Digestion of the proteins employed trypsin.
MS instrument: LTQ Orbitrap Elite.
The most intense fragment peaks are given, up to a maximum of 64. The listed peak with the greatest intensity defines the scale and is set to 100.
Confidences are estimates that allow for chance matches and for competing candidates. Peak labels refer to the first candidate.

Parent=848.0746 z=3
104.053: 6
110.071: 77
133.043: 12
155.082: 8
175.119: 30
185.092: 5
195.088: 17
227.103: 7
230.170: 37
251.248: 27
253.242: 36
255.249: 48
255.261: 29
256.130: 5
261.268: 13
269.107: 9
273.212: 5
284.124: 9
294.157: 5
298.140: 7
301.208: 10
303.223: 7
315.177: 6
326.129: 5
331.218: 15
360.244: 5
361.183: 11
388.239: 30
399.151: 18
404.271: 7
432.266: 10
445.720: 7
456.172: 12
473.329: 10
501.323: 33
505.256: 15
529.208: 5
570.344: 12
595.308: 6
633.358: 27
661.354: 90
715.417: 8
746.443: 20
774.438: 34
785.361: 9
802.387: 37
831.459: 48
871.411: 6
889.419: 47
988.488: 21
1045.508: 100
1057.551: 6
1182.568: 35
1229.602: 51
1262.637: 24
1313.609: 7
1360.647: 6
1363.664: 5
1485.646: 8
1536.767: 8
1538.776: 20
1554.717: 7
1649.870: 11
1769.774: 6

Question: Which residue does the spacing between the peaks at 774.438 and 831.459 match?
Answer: The residue matching the gap of 57.021 is glycine (G), residue mass 57.021.

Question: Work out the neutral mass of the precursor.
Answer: M = (m/z − 1.00728) × 3 = 2541.202 Da.

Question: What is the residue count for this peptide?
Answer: It contains 22 residues.

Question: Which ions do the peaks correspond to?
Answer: 175.119 [y1], 505.256 [y4], 802.387 [y7], 889.419 [y8], 988.488 [y9], 1045.508 [y10], 1182.568 [y11], 1313.609 [y12], 1485.646 [y14], 301.208 [b1], 388.239 [b2], 501.323 [b3], 661.354 [b4], 774.438 [b5], 831.459 [b6], 1057.551 [b8], 1229.602 [b10], 1360.647 [b11], 1554.717 [b13], 785.361 [y7-17], 871.411 [y8-18], 273.212 [a1], 360.244 [a2], 473.329 [a3], 633.358 [a4], 746.443 [a5], 155.082 [int GP], 185.092 [int SP], 195.088 [int HG], 227.103 [int PE], 256.130 [int SPA], 269.107 [int MH], 284.124 [int GPE], 294.157 [int HGV], 298.140 [int PAE], 326.129 [int MHG], 399.151 [int PEGD], 529.208 [int PAEC[+57.0215]A], 104.053 [M immonium], 110.071 [H immonium], 133.043 [C(cam) immonium], 230.170 [cleaved tag]

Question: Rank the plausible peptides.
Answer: [+229.1629]-ASLC[+57.0215]IGPEGDMHGVSPAEC[+57.0215]AVR [0.99]

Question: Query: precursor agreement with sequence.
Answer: Against the calculated m/z of 848.0732, the error is +1.7 ppm.

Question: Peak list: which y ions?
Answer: y1, y4, y7, y8, y9, y10, y11, y12 and y14.

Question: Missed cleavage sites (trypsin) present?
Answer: Missed cleavages: none.

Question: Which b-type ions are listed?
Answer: b1, b2, b3, b4, b5, b6, b8, b10, b11 and b13.